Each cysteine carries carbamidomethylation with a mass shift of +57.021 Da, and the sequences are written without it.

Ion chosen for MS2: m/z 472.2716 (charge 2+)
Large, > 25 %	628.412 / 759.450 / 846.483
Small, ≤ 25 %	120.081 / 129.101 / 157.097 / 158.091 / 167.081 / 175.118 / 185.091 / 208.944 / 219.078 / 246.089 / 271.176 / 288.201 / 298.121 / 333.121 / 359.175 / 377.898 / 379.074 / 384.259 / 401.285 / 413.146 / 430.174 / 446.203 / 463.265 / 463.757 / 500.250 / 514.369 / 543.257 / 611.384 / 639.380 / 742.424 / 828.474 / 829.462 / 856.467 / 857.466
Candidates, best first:
1. PSMNLLLR - 0.99
Modified residues: none; Molecular formula: C41H74N12O11S; Calculated monoisotopic mass: 942.5321 Da; Precursor mass error: -3.6 ppm; Matched intensity: 95%; Backbone bonds with an ion: 7 of 7; Source protein: Isocitrate dehydrogenase [NAD] subunit alpha, mitochondrial (IDH3A, P50213); Position in protein: 108-115; Measured neutral mass: 942.529 Da; Stretches of unproven order: none
Annotation: {"y7": 846.48, "y6": 759.45, "y5": 628.41, "a2": 157.10, "b2": 185.09, "y1": 175.12, "y3": 401.29, "y4": 514.37, "b2-H2O": 167.08, "y7-H2O": 828.47, "y2": 288.20, "y7-NH3": 829.46, "b3-H2O": 298.12, "y5-NH3": 611.38, "b4": 430.17, "SMN internal": 333.12, "y6-NH3": 742.42, "p-NH3 2+": 463.76, "MNL internal": 359.18, "MN internal": 246.09, "b5": 543.26, "SMNL internal": 446.20, "p-H2O 2+": 463.27, "b4-NH3": 413.15, "y3-NH3": 384.26, "y2-NH3": 271.18, "y1-NH3": 158.09, "SM internal": 219.08}

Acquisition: Taxonomy: Homo sapiens. Peptides were fragmented with HCD.